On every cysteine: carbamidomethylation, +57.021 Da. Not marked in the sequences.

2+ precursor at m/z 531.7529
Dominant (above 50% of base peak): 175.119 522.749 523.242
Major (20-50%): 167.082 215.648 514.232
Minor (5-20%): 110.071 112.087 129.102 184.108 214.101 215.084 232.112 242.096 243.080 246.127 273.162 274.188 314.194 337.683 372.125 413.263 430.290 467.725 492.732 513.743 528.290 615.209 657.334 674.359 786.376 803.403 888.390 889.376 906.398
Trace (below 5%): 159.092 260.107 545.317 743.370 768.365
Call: QMEEDVRR, very high, 99%
Modifications: none | Molecular formula: C41H71N15O16S | Precursor error: -1.1 ppm | Backbone bonds with an ion: 6 of 7 | Neutral mass: 1061.491 Da
What each peak is:
y1+: 175.12
y3+: 430.29
y4+: 545.32
y4++: 273.16
y5+: 674.36
y5++: 337.68
y6+: 803.40
y7++: 467.73
b2+: 260.11
b7+: 888.39
y2-NH3+: 314.19
y3-NH3+: 413.26
y4-NH3+: 528.29
y5-NH3+: 657.33
y6-NH3+: 786.38
b2-H2O+: 242.10
b2-NH3+: 243.08
b3-NH3+: 372.13
b5-H2O+: 615.21
a2+: 232.11
parent-H2O++: 522.75
parent-NH3++: 523.24
imm R-NH3: 112.09

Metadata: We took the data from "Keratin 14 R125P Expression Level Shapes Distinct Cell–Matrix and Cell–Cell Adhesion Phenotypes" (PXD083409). The sample was prepared from Homo sapiens. Conditions of this sample: material: integrin adhesion complexes from keratinocytes; time: 72 h culture; extract: DTBP-crosslinked integrin adhesion complex isolation, in-gel trypsin digestion. Protease used: trypsin. Data acquired on Q Exactive HF.